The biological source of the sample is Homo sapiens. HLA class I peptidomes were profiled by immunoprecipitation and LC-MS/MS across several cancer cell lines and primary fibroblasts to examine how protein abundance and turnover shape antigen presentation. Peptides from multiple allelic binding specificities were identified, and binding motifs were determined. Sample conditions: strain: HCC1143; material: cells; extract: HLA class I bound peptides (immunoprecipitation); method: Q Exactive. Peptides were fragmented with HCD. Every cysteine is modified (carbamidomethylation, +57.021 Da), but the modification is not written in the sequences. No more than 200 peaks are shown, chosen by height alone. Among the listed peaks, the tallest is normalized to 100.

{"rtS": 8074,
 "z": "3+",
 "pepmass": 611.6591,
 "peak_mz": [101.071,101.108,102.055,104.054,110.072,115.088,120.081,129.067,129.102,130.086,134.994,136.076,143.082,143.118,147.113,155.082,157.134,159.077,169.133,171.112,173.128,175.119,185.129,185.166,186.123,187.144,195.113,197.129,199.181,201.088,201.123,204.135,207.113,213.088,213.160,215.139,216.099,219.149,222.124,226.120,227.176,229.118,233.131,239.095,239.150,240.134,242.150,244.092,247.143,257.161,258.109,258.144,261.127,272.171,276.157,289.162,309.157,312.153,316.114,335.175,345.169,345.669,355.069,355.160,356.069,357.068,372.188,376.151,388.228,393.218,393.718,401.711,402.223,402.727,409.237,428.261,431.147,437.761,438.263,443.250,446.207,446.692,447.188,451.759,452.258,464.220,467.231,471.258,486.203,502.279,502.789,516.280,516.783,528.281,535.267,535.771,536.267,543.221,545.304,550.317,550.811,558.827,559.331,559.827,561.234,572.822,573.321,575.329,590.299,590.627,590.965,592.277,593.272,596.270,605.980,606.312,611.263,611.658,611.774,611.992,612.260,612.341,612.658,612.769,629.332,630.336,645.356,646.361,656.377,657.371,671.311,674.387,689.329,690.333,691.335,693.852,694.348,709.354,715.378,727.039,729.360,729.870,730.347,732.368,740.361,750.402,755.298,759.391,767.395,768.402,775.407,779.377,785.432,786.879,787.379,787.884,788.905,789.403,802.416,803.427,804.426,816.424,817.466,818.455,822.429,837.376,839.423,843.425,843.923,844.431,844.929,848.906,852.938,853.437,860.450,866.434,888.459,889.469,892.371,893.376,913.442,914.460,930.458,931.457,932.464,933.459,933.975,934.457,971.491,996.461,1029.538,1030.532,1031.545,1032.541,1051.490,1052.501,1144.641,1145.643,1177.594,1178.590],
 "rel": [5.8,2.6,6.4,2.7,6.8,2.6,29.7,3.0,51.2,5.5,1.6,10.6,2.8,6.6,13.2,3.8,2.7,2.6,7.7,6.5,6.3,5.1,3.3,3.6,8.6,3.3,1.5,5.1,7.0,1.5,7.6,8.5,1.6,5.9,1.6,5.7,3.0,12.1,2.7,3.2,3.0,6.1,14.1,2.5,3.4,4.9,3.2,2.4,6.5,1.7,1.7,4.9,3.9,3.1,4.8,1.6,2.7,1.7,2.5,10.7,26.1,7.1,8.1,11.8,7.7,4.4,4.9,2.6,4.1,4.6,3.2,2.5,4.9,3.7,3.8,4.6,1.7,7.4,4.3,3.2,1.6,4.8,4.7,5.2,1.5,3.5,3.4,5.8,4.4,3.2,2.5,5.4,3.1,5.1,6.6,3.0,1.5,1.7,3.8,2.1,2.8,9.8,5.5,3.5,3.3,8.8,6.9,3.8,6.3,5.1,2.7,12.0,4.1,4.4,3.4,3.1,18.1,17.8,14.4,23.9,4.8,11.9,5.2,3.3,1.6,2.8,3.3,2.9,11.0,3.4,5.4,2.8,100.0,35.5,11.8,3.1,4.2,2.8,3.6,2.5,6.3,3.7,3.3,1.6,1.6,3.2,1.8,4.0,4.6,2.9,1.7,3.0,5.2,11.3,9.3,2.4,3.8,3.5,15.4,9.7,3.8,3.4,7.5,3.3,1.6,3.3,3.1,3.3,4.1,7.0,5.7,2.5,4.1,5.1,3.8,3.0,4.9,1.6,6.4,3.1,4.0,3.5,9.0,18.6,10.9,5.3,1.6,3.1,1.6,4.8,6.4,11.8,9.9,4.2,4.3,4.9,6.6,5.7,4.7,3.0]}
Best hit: KQDVGKFVELPGAEMGK
How sure: 99%
Molecular formula: C81H133N21O25S | From protein: Bifunctional glutamate/proline--tRNA ligase (EPRS1, P07814) | Species: Homo sapiens
Labelled peaks:
101.07	imm(Q)
101.11	a1
102.06	imm(E)
104.05	imm(M)
120.08	b2-H2O++
129.07	int. GA
129.10	y1-H2O
130.09	y1-NH3
147.11	y1
155.08	int. PG
186.12	y2-H2O
201.09	int. AE
201.12	int. VE-CO
204.14	y2
216.10	int. QD-CO
219.15	int. FV-CO
226.12	int. PGA
229.12	int. VE
239.15	b2-H2O
240.13	b2-NH3
244.09	int. QD
247.14	int. FV
257.16	b2
258.11	int. GAE
335.18	y3
345.17	y7++
345.67	y7++ isotope
355.16	b3-NH3
372.19	b3
393.22	b7-H2O++
393.72	b7-H2O++ isotope
401.71	y8++
402.22	b7++
402.73	b7++ isotope
443.25	b8-NH3++
446.21	y4-H2O
447.19	y4-NH3
451.76	b8++
452.26	b8++ isotope
464.22	y4
471.26	b4
486.20	int. PGAEM
516.28	b9++
516.78	b9++ isotope
528.28	b5
543.22	int. PGAEMG
572.82	b10++
573.32	b10++ isotope
592.28	y6
605.98	precursor-NH3+++
606.31	precursor-NH3+++ isotope
611.66	precursor+++
611.99	precursor+++ isotope
656.38	b6
689.33	y7
690.33	y7 isotope
691.34	y7 2nd isotope
785.43	b7-H2O
788.91	y15++
789.40	y15++ isotope
802.42	y8
843.92	b16++
844.43	y16-NH3++
844.93	y16-NH3++ isotope
852.94	y16++
853.44	y16++ isotope
913.44	y9-H2O
931.46	y9
932.46	y9 isotope
1030.53	y10
1144.64	b10
1145.64	b10 isotope
1177.59	y11
1178.59	y11 isotope